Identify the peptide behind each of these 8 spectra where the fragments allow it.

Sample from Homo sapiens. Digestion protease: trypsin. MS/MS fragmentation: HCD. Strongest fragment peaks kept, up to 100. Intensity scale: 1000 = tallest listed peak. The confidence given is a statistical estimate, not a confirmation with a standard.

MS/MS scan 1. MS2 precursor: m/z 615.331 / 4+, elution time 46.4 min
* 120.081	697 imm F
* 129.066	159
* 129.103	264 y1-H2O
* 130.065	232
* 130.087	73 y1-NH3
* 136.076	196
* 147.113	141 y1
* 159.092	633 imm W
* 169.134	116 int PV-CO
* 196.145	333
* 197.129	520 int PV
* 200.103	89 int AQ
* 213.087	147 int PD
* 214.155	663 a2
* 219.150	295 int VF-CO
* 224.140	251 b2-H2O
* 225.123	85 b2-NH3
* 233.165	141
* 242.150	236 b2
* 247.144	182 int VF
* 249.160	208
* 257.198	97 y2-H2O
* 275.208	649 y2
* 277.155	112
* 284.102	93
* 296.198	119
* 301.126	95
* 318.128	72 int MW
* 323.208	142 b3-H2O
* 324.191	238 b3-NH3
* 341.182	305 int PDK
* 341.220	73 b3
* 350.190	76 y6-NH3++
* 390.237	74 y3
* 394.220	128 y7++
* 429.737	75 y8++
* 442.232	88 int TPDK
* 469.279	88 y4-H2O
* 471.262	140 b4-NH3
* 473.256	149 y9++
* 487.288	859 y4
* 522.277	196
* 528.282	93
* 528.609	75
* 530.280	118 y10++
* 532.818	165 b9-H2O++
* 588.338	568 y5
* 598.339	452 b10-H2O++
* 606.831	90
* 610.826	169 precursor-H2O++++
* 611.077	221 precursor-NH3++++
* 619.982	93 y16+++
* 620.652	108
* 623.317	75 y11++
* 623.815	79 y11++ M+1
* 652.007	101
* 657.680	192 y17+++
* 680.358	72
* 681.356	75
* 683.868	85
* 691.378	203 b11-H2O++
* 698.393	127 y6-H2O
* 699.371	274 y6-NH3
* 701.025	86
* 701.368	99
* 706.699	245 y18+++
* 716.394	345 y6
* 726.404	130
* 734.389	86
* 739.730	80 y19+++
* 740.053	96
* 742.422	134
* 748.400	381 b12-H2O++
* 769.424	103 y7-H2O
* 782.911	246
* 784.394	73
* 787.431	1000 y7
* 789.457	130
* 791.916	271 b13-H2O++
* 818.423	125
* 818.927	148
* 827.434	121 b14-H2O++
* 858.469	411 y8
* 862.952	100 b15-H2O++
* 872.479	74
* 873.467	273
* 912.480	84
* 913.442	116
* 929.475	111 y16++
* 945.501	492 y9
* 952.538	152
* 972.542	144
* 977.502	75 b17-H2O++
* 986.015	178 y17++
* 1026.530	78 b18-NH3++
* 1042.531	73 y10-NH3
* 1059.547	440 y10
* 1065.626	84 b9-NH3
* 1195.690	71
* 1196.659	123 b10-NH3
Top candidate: QIVFLQ[Deamidated]RPVMWNSAAQTPDKK (99%)
Protein: Raftlin-2 (RFTN2, Q52LD8)

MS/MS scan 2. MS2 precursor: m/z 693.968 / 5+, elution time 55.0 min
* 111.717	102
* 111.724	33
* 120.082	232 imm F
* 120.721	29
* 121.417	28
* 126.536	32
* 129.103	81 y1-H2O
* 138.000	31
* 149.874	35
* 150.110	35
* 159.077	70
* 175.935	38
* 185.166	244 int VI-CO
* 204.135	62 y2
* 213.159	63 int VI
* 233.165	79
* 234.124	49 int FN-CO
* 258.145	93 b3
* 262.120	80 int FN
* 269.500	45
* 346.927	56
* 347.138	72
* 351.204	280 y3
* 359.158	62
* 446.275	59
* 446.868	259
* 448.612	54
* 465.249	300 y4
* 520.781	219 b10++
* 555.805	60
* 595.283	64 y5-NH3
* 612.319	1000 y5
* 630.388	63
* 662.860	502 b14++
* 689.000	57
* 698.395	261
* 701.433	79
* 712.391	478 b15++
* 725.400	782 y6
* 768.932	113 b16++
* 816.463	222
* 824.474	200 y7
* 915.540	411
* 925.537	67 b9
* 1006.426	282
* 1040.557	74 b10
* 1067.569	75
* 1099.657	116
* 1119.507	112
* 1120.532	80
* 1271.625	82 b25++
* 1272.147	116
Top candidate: SGLAAKHFIDVGAGVIDEDYRGNVGVVLFNFGK isolated at M+1 (85%); something unlisted (15%)
Protein: Deoxyuridine 5'-triphosphate nucleotidohydrolase, mitochondrial (DUT, P33316)

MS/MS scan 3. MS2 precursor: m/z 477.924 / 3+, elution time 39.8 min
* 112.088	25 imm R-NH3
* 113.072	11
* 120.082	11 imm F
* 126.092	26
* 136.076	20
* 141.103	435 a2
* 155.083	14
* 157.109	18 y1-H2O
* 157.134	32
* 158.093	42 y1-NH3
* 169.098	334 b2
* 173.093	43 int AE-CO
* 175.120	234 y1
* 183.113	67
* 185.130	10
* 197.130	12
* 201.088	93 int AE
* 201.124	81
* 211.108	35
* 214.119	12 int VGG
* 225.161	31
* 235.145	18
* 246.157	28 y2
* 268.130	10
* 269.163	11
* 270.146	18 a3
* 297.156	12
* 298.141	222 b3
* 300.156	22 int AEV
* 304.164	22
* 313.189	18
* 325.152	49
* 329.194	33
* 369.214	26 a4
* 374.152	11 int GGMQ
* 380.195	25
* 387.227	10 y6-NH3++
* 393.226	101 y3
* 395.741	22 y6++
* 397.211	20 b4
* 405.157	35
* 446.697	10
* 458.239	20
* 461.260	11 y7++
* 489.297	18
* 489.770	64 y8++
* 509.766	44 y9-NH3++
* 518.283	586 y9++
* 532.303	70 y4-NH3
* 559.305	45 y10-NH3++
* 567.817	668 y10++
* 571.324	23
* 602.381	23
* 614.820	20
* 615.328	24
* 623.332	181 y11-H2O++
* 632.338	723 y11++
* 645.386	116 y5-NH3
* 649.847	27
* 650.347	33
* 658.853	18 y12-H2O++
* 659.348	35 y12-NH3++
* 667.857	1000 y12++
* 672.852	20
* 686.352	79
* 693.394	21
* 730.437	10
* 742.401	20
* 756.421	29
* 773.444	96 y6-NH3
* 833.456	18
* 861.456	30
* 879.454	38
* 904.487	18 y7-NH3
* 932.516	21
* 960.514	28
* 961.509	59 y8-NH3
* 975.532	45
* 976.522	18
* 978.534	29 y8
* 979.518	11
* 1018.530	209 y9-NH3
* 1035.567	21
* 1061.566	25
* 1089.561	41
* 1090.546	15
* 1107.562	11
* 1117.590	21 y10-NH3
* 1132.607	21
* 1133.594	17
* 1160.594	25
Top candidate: PAEVGGMQLRFAR (99%)
Protein: Deoxyuridine 5'-triphosphate nucleotidohydrolase, mitochondrial (DUT, P33316)

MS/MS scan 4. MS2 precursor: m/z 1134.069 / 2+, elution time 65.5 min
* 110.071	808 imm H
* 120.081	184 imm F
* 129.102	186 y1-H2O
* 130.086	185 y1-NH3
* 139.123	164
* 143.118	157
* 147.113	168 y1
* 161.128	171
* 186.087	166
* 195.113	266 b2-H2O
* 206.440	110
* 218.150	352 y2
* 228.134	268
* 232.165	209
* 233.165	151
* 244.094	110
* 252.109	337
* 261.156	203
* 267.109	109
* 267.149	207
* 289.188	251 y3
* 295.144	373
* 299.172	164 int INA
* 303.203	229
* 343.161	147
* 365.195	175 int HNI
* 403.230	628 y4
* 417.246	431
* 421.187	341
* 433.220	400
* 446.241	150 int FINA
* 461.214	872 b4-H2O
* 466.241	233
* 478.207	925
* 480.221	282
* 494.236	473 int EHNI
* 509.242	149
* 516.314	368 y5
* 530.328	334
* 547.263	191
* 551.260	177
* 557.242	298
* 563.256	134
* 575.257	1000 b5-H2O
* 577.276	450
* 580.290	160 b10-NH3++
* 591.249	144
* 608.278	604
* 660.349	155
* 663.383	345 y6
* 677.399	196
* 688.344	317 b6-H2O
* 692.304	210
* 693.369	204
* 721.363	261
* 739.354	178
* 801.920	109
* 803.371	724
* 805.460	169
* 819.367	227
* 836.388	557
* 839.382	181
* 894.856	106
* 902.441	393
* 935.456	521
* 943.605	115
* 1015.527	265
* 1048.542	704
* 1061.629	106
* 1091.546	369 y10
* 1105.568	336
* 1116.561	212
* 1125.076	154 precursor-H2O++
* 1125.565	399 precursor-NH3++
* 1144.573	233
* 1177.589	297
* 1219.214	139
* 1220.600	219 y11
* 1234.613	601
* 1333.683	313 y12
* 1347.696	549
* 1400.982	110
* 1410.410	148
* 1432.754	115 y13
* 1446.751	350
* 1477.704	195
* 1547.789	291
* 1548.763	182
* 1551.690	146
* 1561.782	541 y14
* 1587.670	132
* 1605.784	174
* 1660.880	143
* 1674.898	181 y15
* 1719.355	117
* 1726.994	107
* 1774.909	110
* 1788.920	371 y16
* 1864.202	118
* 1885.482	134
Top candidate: [Acetyl]-LGEHNIEVLEGNEQFINAAK (99%)

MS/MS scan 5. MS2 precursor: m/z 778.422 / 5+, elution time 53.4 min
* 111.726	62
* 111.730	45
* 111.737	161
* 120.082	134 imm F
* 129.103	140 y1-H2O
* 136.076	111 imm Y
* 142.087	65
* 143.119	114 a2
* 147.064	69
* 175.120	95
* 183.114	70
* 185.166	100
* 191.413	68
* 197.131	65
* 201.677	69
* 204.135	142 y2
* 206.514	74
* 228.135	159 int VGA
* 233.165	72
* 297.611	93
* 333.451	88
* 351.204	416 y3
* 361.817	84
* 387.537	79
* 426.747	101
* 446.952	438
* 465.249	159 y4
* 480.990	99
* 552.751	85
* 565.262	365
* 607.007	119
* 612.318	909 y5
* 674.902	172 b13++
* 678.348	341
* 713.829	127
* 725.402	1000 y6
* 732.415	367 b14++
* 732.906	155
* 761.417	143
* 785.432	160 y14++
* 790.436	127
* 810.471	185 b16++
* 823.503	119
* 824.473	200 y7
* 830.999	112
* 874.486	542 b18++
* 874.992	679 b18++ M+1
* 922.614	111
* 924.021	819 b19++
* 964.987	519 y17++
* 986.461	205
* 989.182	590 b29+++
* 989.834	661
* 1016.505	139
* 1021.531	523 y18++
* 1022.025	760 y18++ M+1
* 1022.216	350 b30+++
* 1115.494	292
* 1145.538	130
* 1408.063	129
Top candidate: VAPRSGLAAKHFIDVGAGVIDEDYRGNVGVVLFNFGK (90%)
Protein: Deoxyuridine 5'-triphosphate nucleotidohydrolase, mitochondrial (DUT, P33316)

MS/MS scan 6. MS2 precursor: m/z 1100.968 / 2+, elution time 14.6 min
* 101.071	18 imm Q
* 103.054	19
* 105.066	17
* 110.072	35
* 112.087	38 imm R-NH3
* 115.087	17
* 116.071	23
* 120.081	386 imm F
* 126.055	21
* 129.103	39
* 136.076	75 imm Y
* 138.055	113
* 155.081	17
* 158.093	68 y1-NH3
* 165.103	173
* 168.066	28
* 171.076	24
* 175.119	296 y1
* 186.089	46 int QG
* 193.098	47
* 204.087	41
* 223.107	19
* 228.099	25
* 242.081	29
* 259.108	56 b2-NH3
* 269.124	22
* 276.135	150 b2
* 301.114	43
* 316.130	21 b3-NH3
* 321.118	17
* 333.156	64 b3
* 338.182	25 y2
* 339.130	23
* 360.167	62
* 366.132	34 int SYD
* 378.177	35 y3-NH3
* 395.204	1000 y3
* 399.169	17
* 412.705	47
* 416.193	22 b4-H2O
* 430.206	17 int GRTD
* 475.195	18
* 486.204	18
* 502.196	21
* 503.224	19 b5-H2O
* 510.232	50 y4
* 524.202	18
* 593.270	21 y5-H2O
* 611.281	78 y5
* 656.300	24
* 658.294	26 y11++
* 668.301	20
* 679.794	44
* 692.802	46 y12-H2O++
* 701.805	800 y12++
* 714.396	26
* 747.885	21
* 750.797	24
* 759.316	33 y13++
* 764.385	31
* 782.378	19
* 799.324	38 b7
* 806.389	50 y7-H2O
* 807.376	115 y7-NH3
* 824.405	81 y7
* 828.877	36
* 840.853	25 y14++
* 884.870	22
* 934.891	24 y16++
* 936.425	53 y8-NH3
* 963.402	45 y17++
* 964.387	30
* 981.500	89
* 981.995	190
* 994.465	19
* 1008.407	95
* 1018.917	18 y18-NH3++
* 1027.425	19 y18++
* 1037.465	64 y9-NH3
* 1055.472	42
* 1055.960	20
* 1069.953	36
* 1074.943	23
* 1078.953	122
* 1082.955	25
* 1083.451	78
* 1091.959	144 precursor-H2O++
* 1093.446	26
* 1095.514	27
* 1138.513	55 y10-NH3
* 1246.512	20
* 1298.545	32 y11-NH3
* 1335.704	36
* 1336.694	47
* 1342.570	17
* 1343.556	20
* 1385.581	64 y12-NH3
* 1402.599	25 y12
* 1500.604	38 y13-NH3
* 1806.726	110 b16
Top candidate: FQGTSYDSC[Carbamidomethyl]TTEGRTDGYR (99%)
Protein: 72 kDa type IV collagenase (MMP2, P08253)

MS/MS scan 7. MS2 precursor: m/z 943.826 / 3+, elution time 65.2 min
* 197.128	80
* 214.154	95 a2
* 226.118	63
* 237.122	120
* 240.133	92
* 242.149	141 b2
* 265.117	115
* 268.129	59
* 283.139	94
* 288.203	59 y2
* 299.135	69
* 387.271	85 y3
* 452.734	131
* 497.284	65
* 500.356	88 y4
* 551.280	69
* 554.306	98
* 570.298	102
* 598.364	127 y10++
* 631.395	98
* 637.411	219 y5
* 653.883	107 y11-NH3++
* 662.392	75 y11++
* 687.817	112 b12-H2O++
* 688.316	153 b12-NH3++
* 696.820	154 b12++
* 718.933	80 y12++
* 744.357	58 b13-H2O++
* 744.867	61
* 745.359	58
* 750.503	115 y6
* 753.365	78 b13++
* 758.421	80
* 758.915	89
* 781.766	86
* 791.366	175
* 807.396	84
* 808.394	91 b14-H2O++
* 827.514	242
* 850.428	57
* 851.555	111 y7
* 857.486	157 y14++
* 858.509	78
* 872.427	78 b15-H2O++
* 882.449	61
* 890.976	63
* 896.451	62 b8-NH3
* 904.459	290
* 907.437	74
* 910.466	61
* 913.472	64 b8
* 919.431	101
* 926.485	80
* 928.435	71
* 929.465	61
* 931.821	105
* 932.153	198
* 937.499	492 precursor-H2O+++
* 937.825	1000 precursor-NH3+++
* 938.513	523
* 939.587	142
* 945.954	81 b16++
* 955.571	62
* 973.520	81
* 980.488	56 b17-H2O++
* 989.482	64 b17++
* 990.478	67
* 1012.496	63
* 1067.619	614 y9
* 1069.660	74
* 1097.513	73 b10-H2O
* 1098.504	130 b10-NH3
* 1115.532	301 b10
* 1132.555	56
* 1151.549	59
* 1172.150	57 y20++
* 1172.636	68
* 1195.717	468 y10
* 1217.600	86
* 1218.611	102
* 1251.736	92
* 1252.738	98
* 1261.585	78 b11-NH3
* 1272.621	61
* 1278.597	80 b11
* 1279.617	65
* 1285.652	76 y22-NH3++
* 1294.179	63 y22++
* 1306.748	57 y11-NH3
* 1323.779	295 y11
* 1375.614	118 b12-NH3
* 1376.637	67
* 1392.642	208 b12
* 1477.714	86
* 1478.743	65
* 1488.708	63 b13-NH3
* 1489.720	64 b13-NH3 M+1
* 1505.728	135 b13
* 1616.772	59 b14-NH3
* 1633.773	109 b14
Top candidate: QLEDGRTLSDYNIQKESTLHLVLR isolated at M+1 (90%)

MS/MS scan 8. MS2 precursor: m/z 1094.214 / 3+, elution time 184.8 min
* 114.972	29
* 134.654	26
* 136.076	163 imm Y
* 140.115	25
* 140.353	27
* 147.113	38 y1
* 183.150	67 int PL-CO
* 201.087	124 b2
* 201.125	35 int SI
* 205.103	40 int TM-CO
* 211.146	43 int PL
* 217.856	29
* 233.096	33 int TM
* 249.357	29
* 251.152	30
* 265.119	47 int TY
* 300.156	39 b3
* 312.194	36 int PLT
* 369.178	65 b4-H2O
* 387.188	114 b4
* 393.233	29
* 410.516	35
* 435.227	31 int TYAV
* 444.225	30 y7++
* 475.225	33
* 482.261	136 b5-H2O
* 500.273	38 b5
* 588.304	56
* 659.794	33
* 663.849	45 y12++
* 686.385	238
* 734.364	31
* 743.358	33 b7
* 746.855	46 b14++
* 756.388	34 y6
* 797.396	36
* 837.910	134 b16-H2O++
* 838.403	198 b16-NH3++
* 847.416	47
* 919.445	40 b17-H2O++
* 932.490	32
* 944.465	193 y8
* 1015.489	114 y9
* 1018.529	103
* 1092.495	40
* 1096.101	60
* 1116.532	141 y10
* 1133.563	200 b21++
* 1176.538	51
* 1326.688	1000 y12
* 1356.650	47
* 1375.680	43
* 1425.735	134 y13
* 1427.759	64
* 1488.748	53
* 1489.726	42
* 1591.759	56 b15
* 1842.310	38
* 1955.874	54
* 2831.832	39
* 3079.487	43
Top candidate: AEVSIQN[Deamidated]NKDGTYAVTYVPLTAGMYTLTMK (65%); AEVSIQ[Deamidated]NNKDGTYAVTYVPLTAGMYTLTMK (30%)
Protein: Filamin-B (FLNB, O75369)